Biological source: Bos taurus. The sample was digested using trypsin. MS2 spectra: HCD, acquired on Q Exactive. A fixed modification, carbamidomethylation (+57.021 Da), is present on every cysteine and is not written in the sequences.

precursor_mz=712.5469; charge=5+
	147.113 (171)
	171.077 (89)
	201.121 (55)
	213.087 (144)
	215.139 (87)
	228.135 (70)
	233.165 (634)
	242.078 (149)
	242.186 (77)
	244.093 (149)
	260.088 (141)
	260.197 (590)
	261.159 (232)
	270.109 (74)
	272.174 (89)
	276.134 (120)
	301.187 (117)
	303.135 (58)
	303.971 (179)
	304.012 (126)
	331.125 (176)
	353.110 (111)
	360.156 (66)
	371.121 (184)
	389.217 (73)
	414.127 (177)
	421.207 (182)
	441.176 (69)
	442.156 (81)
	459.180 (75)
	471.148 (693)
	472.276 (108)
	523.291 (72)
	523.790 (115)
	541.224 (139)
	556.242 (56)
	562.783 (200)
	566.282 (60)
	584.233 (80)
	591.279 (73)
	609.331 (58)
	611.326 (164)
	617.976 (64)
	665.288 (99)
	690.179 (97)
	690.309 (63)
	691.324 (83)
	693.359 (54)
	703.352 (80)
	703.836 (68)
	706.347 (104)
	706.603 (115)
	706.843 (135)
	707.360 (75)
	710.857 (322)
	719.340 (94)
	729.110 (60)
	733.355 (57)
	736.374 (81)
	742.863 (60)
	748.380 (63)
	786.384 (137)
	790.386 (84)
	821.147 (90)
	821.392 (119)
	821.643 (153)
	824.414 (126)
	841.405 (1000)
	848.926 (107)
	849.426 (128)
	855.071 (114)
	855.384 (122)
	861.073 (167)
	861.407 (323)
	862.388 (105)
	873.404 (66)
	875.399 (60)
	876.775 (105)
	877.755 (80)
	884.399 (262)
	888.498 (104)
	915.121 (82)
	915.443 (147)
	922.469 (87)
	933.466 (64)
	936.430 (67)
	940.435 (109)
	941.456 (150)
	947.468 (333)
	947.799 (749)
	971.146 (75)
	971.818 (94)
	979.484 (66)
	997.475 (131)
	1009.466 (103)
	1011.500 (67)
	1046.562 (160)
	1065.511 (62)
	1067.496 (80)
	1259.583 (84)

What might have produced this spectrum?
LFQDSGAPDGTLNIIHGQHEAVNFICDHPDIK [0.99]

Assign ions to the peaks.
y(25)(3+) 13C (947.799), a(2) (233.165), y(2) (260.197), y(25)(3+) (947.468), y(7) (884.399), b(2) (261.159), int. QDS (331.125), y(1) (147.113), int. DSG-H2O (242.078), int. DSG (260.088), y(20)(3+) (786.384), y(8) (997.475), y(16)(2+) (940.435), y(4) (472.276), y(23)(3+) (876.775), y(6)-H2O (706.347), b(7) (719.340), y(24)(3+) (915.121), y(2)-H2O (242.186), y(26)(3+) (971.146), int. PDG (270.109), b(5) (591.279), b(3) (389.217), y(8)-H2O (979.484), y(19)(3+) (748.380), y(18)(2+) (1065.511), y(5) (609.331)

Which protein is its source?
Methylmalonate-semialdehyde/malonate-semialdehyde dehydrogenase [acylating], mitochondrial (ALDH6A1, Q07536), residues 226 to 257.

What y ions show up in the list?
y1, y2, y4, y5, y7, y8, y16, y18, y19, y20, y23, y24, y25 and y26.